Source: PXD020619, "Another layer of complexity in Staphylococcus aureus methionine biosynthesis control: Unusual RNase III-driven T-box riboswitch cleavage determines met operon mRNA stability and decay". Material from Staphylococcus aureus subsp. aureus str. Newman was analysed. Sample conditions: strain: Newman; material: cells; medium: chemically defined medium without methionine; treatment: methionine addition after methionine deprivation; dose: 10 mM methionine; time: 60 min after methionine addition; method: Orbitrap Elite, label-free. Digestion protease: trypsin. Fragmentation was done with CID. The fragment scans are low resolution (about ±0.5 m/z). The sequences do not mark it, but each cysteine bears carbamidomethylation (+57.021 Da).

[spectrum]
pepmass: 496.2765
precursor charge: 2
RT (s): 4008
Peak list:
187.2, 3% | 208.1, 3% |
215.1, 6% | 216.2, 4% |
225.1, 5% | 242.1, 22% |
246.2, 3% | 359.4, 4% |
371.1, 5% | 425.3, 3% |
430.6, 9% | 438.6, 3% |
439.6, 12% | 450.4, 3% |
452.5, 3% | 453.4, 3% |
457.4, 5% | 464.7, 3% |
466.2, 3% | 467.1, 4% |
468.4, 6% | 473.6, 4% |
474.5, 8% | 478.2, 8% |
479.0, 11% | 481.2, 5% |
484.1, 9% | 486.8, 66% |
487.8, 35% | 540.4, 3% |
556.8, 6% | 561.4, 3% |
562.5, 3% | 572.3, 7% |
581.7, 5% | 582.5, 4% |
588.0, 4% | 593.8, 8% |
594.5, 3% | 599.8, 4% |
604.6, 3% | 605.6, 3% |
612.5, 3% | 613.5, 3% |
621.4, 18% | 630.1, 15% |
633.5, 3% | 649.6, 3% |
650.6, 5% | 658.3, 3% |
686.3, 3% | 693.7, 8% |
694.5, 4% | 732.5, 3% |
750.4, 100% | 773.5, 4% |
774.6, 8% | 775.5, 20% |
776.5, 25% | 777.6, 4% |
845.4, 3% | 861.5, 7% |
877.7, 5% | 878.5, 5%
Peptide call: LQEFDIVK
Est. probability: 0.99
Mods: none
Theoretical neutral mass: 990.5386 Da
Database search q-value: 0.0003
Protein: HTH-type transcriptional regulator (NWMN_2511, A0A0H3KAS2)
Taxon: Staphylococcus aureus
Measured neutral mass: 990.538 Da
Order taken from the database: F4-D5
Assignments: [(225.1, "b2-17"), (242.1, "b2"), (246.2, "y2"), (359.4, "y3"), (439.6, "y7(2+)"), (486.8, "parent-18(2+)"), (621.4, "y5"), (633.5, "b5"), (732.5, "y6-18"), (750.4, "y6"), (845.4, "b7"), (861.5, "y7-17"), (878.5, "y7")]